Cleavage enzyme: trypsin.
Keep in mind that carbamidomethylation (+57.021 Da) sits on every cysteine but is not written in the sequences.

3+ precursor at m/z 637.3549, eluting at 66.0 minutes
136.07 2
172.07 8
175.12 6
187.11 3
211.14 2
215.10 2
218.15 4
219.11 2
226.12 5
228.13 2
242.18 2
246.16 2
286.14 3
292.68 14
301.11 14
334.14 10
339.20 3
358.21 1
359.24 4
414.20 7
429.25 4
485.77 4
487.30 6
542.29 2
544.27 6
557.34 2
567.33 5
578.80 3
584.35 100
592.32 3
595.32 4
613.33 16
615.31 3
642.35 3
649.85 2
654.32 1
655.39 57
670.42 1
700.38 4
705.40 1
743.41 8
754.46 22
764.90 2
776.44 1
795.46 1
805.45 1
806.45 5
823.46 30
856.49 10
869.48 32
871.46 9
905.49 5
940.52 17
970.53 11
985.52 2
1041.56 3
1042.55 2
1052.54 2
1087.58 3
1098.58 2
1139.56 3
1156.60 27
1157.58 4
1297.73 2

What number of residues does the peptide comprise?
18 residues in total.

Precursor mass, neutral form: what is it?
Evaluating 3 × (m/z − 1.00728) gives 1909.043 Da.

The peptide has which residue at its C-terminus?
The residue is arginine (R).

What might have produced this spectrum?
NGELKAPLFADVAPQLAR
Reliability: almost certain

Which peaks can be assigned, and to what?
172.07 (b2) | 175.12 (y1) | 187.11 (internal DV-CO) | 211.14 (internal PL) | 215.10 (internal DV) | 219.11 (internal FA) | 226.12 (internal PQ) | 242.18 (internal LK) | 246.16 (y2) | 286.14 (internal ADV) | 292.68 (y5 2+) | 301.11 (b3) | 334.14 (internal FAD) | 339.20 (internal PQL) | 358.21 (internal PLF) | 359.24 (y3) | 414.20 (b4) | 429.25 (internal APLF) | 485.77 (b9 2+) | 487.30 (y4) | 542.29 (b5) | 544.27 (internal PLFAD) | 567.33 (y5-NH3) | 578.80 (b11 2+) | 584.35 (y5) | 595.32 (b6-H2O) | 613.33 (b6) | 655.39 (y6) | 754.46 (y7) | 805.45 (b8-H2O) | 806.45 (b8-NH3) | 823.46 (b8) | 869.48 (y8) | 940.52 (y9) | 970.53 (b9) | 1139.56 (b11-NH3) | 1156.60 (b11) | 1297.73 (y12)

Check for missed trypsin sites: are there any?
n = 1; after K5.

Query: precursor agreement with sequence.
Against the calculated m/z of 637.3547, the error is +0.4 ppm.

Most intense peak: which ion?
m/z 584.35, ion y5, the last 5 residues (PQLAR), charge 1+.